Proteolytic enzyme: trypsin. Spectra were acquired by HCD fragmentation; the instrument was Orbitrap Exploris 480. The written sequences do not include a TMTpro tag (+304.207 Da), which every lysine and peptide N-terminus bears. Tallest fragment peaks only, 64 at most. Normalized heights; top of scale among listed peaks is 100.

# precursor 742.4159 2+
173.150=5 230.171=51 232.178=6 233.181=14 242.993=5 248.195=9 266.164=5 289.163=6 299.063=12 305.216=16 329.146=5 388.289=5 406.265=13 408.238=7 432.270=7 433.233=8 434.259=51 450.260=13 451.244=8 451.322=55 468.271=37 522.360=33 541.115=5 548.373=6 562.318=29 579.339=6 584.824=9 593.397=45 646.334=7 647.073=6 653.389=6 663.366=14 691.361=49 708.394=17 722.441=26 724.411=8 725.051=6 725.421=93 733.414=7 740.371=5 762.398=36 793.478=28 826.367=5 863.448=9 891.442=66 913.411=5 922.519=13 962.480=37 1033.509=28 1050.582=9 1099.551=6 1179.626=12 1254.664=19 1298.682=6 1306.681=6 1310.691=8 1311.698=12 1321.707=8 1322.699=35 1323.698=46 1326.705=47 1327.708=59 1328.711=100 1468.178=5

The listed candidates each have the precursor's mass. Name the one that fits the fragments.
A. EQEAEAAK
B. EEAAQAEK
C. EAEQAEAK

Choice A, EQEAEAAK. Matched b and y ion counts: 14 for A, 4 for B and 8 for C.

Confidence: 90%
Peak labels: cleaved tag at 305.216 | int. QEA at 329.146 | a1 at 406.265 | b1 at 434.259 | y1 at 451.322 | y2 at 522.360 | b2 at 562.318 | y3 at 593.397 | a3 at 663.366 | b3 at 691.361 | y4 at 722.441 | parent-18(2+) at 733.414 | b4 at 762.398 | y5 at 793.478 | a5 at 863.448 | b5 at 891.442 | y6 at 922.519 | b6 at 962.480 | b7 at 1033.509 | y7 at 1050.582